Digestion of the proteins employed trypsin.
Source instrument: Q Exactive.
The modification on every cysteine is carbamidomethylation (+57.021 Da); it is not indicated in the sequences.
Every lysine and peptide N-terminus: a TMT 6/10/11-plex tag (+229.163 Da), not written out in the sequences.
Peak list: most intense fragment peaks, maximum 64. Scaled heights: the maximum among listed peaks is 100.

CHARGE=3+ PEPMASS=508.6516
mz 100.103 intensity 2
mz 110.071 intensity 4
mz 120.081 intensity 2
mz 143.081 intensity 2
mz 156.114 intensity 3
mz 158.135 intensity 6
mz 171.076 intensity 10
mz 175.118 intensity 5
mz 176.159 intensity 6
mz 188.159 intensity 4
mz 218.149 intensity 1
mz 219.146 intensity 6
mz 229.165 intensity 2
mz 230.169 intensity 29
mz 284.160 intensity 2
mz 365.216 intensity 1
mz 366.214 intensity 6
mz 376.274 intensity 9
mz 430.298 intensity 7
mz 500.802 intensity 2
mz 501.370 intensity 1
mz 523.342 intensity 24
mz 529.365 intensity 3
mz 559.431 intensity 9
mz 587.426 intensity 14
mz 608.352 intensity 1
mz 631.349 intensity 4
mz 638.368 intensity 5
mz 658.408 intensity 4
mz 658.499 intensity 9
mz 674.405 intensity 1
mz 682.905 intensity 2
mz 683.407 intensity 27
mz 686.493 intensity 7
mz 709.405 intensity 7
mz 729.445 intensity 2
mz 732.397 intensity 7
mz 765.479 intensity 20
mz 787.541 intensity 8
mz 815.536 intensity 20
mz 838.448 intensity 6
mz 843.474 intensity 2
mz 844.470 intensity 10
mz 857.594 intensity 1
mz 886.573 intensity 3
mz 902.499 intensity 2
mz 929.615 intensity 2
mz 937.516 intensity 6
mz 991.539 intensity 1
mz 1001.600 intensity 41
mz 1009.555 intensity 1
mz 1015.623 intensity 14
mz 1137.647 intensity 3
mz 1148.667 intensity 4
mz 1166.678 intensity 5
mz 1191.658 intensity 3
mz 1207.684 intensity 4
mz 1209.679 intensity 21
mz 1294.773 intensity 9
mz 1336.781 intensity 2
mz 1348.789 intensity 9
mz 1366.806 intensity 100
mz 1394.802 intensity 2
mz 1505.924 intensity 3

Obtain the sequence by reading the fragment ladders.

At charge 3+, a precursor m/z of 508.6516 gives a neutral mass of 1522.933 Da.

y ladder (C-terminus first), start = water + proton (19.018):
y1 376.274: +357.256 = K(+229.16)
y2 523.342: +147.068 = F
y3 638.368: +115.026 = D
y4 709.405: +71.037 = A
y5 838.448: +129.043 = E
y6 937.516: +99.068 = V
Step from the final y ion to the whole peptide (MH+): 586.42 = K(+229.16) with the terminal +229.16

The b series goes from the N-terminus, and its starting value is a proton (1.007):
b1 587.426: +586.419 = K(+229.16) with the terminal +229.16
b2 686.493: +99.067 = V
b3 815.536: +129.043 = E
b4 886.573: +71.037 = A
b5 1001.600: +115.027 = D
b6 1148.667: +147.067 = F
Step from the last b ion to MH+ less water: 357.26 = K(+229.16)

It matches KVEADFK, which is 1522.933 Da by calculation.

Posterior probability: 99%
Marked peaks: 120.081 -> immonium F, 230.169 -> intact tag, 376.274 -> y1, 523.342 -> y2, 559.431 -> a1, 587.426 -> b1, 638.368 -> y3, 658.499 -> a2, 686.493 -> b2, 709.405 -> y4, 787.541 -> a3, 815.536 -> b3, 838.448 -> y5, 886.573 -> b4, 937.516 -> y6, 1001.600 -> b5, 1148.667 -> b6